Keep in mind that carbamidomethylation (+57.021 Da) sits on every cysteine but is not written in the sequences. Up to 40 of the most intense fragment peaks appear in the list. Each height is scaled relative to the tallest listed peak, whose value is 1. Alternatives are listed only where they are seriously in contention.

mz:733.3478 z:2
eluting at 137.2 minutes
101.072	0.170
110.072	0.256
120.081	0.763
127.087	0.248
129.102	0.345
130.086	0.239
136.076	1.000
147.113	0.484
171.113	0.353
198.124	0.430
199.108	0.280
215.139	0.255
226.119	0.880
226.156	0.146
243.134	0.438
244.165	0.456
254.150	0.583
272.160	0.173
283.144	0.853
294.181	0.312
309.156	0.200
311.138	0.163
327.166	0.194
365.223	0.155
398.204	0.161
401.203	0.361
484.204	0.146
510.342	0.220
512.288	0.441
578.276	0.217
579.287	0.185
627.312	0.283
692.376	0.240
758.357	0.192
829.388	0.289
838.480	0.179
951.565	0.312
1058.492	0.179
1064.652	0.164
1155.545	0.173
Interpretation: YFPTQAMN(deam)FAFK
Assignment confidence: 0.99
Not ruled out: none close
PTMs: deamidation on N8 | Formula: C71H96N14O18S | Theoretical neutral mass: 1464.6748 Da | Mass error: +4.3 ppm | Explained intensity: 57% | Cleavages seen: 9 of 11 | Measured neutral mass: 1464.681 Da
Peaks accounted for: 147.113 is y1, 294.181 is y2, 365.223 is y3, 512.288 is y4, 627.312 is y5, 758.357 is y6, 829.388 is y7, 1058.492 is y9, 1155.545 is y10, 578.276 is y10²⁺, 311.138 is b2, 129.102 is y1-H2O, 130.086 is y1-NH3, 283.144 is a2, 171.113 is int(PT-CO), 199.108 is int(PT), 309.156 is int(PTQ-H2O), 327.166 is int(PTQ), 398.204 is int(PTQA), 101.072 is immonium Q, 120.081 is immonium F, 136.076 is immonium Y

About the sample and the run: The study covers Caenorhabditis elegans and Homo sapiens. Digestion enzyme: trypsin. How were the spectra acquired? On Q Exactive HF, using HCD.